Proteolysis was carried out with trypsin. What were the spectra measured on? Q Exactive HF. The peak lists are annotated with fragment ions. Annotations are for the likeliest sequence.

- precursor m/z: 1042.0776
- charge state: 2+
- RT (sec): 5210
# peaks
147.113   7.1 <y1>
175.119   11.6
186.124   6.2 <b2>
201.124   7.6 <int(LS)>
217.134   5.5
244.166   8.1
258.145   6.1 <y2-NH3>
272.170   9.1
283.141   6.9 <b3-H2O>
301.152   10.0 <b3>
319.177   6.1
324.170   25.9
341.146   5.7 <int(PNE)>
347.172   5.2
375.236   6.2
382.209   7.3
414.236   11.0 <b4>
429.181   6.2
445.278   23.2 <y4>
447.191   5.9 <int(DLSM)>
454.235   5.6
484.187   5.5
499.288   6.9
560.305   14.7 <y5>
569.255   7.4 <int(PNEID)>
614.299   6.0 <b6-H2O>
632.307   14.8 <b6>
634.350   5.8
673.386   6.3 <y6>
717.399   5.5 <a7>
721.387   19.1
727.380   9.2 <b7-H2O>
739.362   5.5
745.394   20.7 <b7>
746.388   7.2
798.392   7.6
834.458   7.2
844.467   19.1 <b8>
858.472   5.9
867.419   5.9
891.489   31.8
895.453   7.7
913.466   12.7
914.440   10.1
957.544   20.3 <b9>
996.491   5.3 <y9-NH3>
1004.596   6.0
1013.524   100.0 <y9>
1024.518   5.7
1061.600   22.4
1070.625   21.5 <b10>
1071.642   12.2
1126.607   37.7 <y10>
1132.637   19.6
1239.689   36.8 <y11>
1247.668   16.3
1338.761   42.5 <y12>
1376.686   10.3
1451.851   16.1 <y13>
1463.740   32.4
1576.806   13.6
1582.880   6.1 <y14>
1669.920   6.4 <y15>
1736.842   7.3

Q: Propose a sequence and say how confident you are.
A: GKDLSMIVLLPNEIDGLQK (confident, 99%)
Probable co-eluting peptide: AGAFC(cam)LSEDAGLGISSTASLR, 2+, precursor 1042.01. Ions: 175.119 (y1), 347.172 (b4), 375.236 (y3), 634.350 (y6), 721.387 (y7), 891.489 (y9), 1061.600 (y11), 1132.637 (y12), 1247.668 (y13), 1463.740 (y15), 1736.842 (y17)